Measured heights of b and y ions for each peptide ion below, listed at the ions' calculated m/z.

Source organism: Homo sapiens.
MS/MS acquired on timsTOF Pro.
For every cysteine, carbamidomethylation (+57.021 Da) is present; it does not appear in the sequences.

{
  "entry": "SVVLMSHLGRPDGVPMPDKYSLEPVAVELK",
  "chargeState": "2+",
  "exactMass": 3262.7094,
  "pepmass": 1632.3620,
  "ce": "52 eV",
  "msms": [[389.239, 1000, "y3"], [754.392, 891, "b7"], [755.466, 418, "y7"], [867.476, 873, "b8"], [924.497, 400, "b9"], [1080.598, 236, "b10"], [1292.678, 200, "b12"], [1375.783, 182, "y12"]]
}

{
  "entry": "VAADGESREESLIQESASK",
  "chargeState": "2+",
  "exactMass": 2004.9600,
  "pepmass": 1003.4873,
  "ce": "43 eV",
  "msms": [[234.145, 703, "y2"], [305.182, 359, "y3"], [392.214, 688, "y4"], [521.257, 1000, "y5"], [649.315, 734, "y6"], [786.374, 781, "b8"], [962.515, 172, "y9"], [1357.659, 156, "b13"]]
}

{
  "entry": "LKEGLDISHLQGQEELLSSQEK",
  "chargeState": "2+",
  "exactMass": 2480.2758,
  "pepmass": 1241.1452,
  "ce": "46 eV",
  "msms": [[578.278, 256, "y5"], [656.361, 256, "b6"], [769.445, 282, "b7"], [804.446, 1000, "y7"], [1062.531, 256, "y9"], [1247.611, 615, "y11"]]
}

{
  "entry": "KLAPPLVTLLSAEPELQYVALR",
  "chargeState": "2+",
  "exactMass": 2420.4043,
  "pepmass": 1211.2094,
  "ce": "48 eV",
  "msms": [[242.186, 184, "b2"], [313.223, 1000, "b3"], [359.240, 790, "y3"], [410.276, 276, "b4"], [620.413, 263, "b6"], [719.481, 553, "b7"], [749.430, 540, "y6"], [1088.610, 395, "y9"], [1133.729, 382, "b11"]]
}

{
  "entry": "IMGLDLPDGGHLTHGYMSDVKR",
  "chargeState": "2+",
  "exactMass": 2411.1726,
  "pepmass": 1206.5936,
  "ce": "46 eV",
  "msms": [[402.282, 1000, "y3"], [530.264, 436, "b5"], [855.428, 808, "b8"], [955.467, 436, "y8"], [1092.526, 321, "y9"]]
}

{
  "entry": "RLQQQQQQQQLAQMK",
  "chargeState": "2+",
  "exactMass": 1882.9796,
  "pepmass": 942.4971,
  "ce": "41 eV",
  "msms": [[270.192, 266, "b2"], [278.153, 840, "y2"], [406.212, 1000, "y3"], [477.249, 330, "y4"], [526.310, 511, "b4"], [590.333, 904, "y5"], [654.368, 234, "b5"], [718.392, 106, "y6"], [974.509, 106, "y8"], [1038.544, 149, "b8"], [1166.603, 426, "b9"]]
}

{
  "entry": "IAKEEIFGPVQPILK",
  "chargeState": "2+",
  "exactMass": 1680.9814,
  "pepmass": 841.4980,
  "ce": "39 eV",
  "msms": [[260.197, 261, "y2"], [313.223, 209, "b3"], [373.281, 41, "y3"], [442.266, 296, "b4"], [470.334, 898, "y4"], [571.309, 582, "b5"], [598.392, 173, "y5"], [684.393, 707, "b6"], [697.461, 25, "y6"], [794.513, 323, "y7"], [831.461, 461, "b7"], [851.535, 1000, "y8"], [888.483, 259, "b8"], [985.535, 21, "b9"], [998.603, 500, "y9"], [1084.604, 75, "b10"], [1111.687, 202, "y10"], [1212.662, 141, "b11"], [1240.730, 96, "y11"], [1369.773, 145, "y12"], [1422.799, 18, "b13"], [1568.905, 68, "y14"]]
}

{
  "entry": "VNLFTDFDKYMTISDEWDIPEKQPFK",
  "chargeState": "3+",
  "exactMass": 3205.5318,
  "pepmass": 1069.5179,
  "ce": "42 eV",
  "msms": [[214.119, 453, "b2"], [327.203, 446, "b3"], [391.234, 453, "y3"], [474.271, 223, "b4"], [493.787, 403, "y8^2+"], [519.293, 79, "y4"], [551.301, 295, "y9^2+"], [575.319, 302, "b5"], [644.340, 266, "y10^2+"], [647.388, 266, "y5"], [708.862, 1000, "y11^2+"], [809.891, 72, "y13^2+"], [838.405, 439, "b14^2+"], [873.483, 338, "y7"], [952.441, 187, "b8"], [960.440, 201, "b16^2+"], [1053.480, 281, "b17^2+"], [1064.009, 216, "y17^2+"], [1080.536, 353, "b9"], [1101.594, 345, "y9"], [1110.993, 173, "b18^2+"], [1216.062, 446, "b20^2+"], [1259.104, 194, "y20^2+"], [1367.141, 72, "y22^2+"], [1618.775, 166, "y13"]]
}

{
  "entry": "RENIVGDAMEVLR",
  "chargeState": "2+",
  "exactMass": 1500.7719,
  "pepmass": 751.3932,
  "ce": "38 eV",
  "msms": [[387.271, 1000, "y3"], [513.278, 153, "b4"], [612.346, 180, "b5"], [647.354, 67, "y5"], [718.392, 447, "y6"], [784.395, 327, "b7"], [855.432, 307, "b8"], [890.440, 487, "y8"], [986.472, 333, "b9"], [1102.593, 133, "y10"], [1115.515, 320, "b10"], [1327.667, 173, "b12"], [1345.678, 140, "y12"]]
}

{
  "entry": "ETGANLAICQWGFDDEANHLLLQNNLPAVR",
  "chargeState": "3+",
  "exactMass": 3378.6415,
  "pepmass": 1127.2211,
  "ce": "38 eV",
  "msms": [[231.098, 200, "b2"], [359.156, 118, "b4"], [442.277, 945, "y4"], [473.199, 563, "b5"], [512.799, 109, "y9^2+"], [555.361, 754, "y5"], [586.283, 518, "b6"], [657.320, 600, "b7"], [669.404, 382, "y6"], [751.434, 1000, "y13^2+"], [770.404, 727, "b8"], [783.447, 336, "y7"], [786.952, 291, "y14^2+"], [851.473, 382, "y15^2+"], [908.987, 282, "y16^2+"], [911.506, 318, "y8"], [930.435, 418, "b9"], [966.500, 491, "y17^2+"], [1024.590, 209, "y9"], [1040.035, 609, "y18^2+"], [1058.494, 373, "b10"], [1065.453, 236, "b19^2+"], [1068.545, 845, "y19^2+"], [1121.995, 400, "b20^2+"], [1137.674, 482, "y10"], [1161.585, 482, "y20^2+"], [1178.537, 291, "b21^2+"], [1225.614, 182, "y21^2+"], [1235.079, 473, "b22^2+"], [1244.573, 100, "b11"], [1299.108, 209, "b23^2+"], [1305.630, 1000, "y22^2+"], [1356.130, 391, "b24^2+"], [1362.172, 673, "y23^2+"], [1397.690, 800, "y24^2+"], [1454.232, 727, "y25^2+"], [1469.693, 91, "b26^2+"], [1511.254, 91, "y26^2+"], [1575.283, 300, "y28^2+"]]
}

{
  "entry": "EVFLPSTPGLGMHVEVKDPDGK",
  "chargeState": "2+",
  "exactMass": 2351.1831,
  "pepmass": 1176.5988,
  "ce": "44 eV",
  "msms": [[376.187, 765, "b3"], [416.214, 868, "y4"], [489.271, 1000, "b4"], [531.241, 412, "y5"], [659.336, 353, "y6"], [986.515, 368, "y9"], [1123.574, 412, "y10"], [1311.636, 353, "y12"], [1578.794, 368, "y15"]]
}

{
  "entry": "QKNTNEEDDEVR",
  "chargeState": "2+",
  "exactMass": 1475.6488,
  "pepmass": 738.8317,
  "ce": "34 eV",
  "msms": [[274.187, 598, "y2"], [403.230, 488, "y3"], [472.251, 134, "b4"], [518.257, 1000, "y4"], [633.284, 354, "y5"], [715.337, 268, "b6"], [762.326, 646, "y6"], [891.369, 585, "y7"], [1005.412, 342, "y8"], [1203.476, 134, "b10"], [1220.503, 293, "y10"]]
}

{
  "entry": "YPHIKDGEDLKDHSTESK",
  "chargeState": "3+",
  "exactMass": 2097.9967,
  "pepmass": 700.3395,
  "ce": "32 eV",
  "msms": [[234.145, 274, "y2"], [398.182, 495, "b3"], [522.770, 1000, "y9^2+"], [551.267, 474, "y5"], [584.785, 400, "b10^2+"], [648.833, 769, "b11^2+"], [673.315, 474, "y12^2+"], [754.388, 295, "b6"], [794.876, 516, "y14^2+"], [803.353, 242, "y7"], [851.418, 663, "y15^2+"], [919.948, 663, "y16^2+"]]
}